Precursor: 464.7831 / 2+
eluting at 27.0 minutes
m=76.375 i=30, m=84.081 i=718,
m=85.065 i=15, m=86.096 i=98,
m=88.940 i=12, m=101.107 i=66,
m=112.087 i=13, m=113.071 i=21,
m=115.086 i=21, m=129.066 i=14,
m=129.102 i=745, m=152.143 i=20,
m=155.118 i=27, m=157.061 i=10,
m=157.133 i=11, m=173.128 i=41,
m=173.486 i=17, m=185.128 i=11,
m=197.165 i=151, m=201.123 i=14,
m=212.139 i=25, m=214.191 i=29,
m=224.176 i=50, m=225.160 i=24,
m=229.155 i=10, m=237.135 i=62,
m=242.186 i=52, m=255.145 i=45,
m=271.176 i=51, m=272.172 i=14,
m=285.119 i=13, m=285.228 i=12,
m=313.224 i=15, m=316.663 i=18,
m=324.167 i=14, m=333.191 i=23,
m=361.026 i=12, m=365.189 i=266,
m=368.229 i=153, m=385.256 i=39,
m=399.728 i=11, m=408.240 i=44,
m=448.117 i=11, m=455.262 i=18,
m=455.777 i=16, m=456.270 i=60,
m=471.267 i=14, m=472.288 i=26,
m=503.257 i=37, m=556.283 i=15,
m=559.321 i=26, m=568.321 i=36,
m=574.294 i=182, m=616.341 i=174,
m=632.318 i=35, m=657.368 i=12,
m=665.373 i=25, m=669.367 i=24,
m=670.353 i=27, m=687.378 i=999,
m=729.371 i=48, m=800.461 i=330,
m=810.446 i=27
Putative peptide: KIAGSSPRL
Assignment confidence: firm, 99%
Modifications: none | Formula: C40H73N13O12 | Precursor mass error: +1.6 ppm | Intensity explained: 59% | Bonds covered: 6 of 8 | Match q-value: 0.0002 | Source protein: Condensin-2 complex subunit D3 (NCAPD3, P42695) | Neutral mass: 927.552 Da | Stretches of unproven order: P7-L9
Ion assignments: K-NH3 immonium (84.081), L/I immonium (86.096), a1 (101.107), R-NH3 immonium (112.087), int. AG (129.066), int. IA-CO (157.133), int. IA (185.128), a2 (214.191), b2-H2O (224.176), b2-NH3 (225.160), b2 (242.186), y2-NH3 (271.176), a3 (285.228), b3 (313.224), y3-NH3 (368.229), y3 (385.256), y4-NH3 (455.262), prec-H2O++ (455.777), prec-NH3++ (456.270), y4 (472.288), y5 (559.321), y6 (616.341), y7-H2O (669.367), y7-NH3 (670.353), y7 (687.378), y8 (800.461)

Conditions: The sample is from Homo sapiens. Recorded for this sample: run type: fraction series; strain: SK-N-MC expressing HLA-A*02:01; material: cells; health: Ewing sarcoma; treatment: interferon gamma; dose: 100 IU/mL; time: 24 h; extract: HLA class I peptides (bb7.2 immunoprecipitation); fraction: 3. Protease digestion: not performed. The fragmentation method was HCD, and the measurements were made on Orbitrap Fusion.